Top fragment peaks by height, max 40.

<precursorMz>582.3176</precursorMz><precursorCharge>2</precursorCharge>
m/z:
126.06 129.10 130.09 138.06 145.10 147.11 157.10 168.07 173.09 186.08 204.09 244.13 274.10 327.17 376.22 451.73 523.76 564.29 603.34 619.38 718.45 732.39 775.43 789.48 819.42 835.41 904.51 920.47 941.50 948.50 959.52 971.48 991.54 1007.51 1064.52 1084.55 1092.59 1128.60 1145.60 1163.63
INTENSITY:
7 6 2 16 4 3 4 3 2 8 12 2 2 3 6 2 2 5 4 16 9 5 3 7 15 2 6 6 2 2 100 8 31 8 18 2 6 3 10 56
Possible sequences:
  ATSDAVGSSLKK	99%
Molecular formula: C48H86N14O19
Theoretical neutral mass: 1162.6194 Da
Intensity explained: 37%
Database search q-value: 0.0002
Source protein: SET-binding protein (SETBP1, Q9Y6X0)
Order taken from the database: G7-K11
Assigned peaks: 129.10 = y1-H2O, 130.09 = y1-NH3, 145.10 = a2, 147.11 = y1, 173.09 = b2, 244.13 = VGS internal, 274.10 = SDA internal, 619.38 = y6, 718.45 = y7, 789.48 = y8, 904.51 = y9, 991.54 = y10, 1092.59 = y11, 1163.63 = p

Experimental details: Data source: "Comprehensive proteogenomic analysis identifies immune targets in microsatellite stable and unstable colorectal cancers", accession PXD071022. organism=Homo sapiens. Recorded for this sample: material: primary tumor tissue (colon); clinical group: gastrointestinal stromal tumor; extract: HLA class I peptides (W6/32 immunoprecipitation). Data were acquired on peptides that had not been treated with a protease. Instrument | Orbitrap Ascend.